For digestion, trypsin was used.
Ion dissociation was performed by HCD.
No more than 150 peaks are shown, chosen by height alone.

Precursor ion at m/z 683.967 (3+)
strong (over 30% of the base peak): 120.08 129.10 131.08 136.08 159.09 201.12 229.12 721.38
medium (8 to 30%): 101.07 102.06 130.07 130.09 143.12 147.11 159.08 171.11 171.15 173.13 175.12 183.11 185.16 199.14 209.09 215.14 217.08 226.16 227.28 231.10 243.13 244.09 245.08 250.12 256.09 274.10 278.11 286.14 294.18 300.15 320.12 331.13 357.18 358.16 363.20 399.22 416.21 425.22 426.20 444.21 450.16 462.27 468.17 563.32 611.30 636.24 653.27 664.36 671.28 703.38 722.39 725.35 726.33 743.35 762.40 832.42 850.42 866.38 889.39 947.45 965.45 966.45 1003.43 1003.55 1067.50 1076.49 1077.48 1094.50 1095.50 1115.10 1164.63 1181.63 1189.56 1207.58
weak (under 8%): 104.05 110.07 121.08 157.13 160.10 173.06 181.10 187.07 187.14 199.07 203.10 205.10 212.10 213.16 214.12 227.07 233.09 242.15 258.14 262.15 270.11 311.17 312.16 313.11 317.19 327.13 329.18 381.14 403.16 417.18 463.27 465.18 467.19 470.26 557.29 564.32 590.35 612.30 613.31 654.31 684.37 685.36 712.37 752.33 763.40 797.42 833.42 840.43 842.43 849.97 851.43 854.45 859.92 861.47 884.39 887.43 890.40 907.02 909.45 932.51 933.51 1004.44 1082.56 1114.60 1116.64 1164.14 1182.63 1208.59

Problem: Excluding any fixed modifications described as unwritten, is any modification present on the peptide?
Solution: No.

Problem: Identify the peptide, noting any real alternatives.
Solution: QPDGSWVNYNYDWMFK
Probability: 0.99

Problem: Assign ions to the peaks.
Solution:
mz,ion
120.08,imm(F)
136.08,imm(Y)
159.09,imm(W)
129.10,y1-H2O
147.11,y1
101.07,a1
294.18,y2
611.30,y4
653.27,b6-H2O
889.39,y6
726.33,y5
671.28,b6
130.09,y1-NH3
425.22,y3
209.09,b2-NH3
1003.43,y7
866.38,b8-H2O
468.17,b5-NH3
270.11,PDG internal
884.39,b8
465.18,YDW internal
381.14,b4-NH3
104.05,imm(M)
121.08,imm(F) 13C
1004.44,y7 13C
752.33,b7-H2O
890.40,y6 13C
467.19,b5-H2O
160.10,imm(W) 13C
612.30,y4 13C